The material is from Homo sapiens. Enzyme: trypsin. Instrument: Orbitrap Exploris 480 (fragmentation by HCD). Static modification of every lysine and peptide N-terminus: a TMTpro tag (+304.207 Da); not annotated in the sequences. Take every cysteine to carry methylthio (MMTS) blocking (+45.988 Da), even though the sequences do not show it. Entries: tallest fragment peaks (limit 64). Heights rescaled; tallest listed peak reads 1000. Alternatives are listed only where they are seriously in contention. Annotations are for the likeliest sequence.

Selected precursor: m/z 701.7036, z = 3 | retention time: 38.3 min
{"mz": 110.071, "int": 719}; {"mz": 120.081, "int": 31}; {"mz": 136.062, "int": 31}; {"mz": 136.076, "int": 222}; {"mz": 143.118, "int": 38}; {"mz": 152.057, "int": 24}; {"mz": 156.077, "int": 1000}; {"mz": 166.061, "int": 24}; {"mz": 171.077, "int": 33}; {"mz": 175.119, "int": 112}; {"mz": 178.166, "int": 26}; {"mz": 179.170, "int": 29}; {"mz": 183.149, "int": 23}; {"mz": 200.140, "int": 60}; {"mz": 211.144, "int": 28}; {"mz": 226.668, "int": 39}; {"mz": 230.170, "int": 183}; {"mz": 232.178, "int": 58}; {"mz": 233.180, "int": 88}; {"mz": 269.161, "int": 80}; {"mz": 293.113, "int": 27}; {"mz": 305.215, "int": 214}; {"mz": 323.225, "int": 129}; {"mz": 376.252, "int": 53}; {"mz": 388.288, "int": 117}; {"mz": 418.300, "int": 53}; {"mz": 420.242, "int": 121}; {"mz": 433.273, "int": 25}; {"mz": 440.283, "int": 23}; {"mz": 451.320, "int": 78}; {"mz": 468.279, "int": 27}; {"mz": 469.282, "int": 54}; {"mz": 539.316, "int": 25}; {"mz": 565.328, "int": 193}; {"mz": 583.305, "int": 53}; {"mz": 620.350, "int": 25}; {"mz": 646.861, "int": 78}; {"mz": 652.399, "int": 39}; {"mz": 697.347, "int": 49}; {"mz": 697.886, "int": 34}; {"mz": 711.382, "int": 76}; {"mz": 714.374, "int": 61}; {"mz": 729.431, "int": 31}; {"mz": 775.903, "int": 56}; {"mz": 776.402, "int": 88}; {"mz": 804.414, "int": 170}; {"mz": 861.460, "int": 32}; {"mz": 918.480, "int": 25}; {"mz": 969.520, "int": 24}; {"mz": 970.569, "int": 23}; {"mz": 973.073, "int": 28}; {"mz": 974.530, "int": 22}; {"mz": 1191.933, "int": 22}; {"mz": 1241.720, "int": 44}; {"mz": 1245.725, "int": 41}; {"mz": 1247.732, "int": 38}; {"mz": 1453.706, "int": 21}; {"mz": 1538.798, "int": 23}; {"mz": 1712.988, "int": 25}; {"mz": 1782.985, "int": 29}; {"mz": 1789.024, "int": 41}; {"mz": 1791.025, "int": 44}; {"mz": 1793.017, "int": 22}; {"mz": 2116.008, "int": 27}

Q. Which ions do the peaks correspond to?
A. y1 +H = 156.077; y2 +I = 269.161; b1 +D = 420.242; b2 +Y = 583.305; b3 +N = 697.347; b4(2+) +K = 565.328; b5(2+) +Y = 646.861; b6(2+) +E = 711.382; b7(2+) +E = 775.903; b8(2+) +G = 804.414; internal YE = 293.113; H immonium = 110.071; Y immonium = 136.076; intact tag = 305.215; b7(2+)+i = 776.402

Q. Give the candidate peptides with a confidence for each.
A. DYNKYEEGINIH (prob. 99%)

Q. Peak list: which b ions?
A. b1, b2, b3, b4, b5, b6, b7 and b8.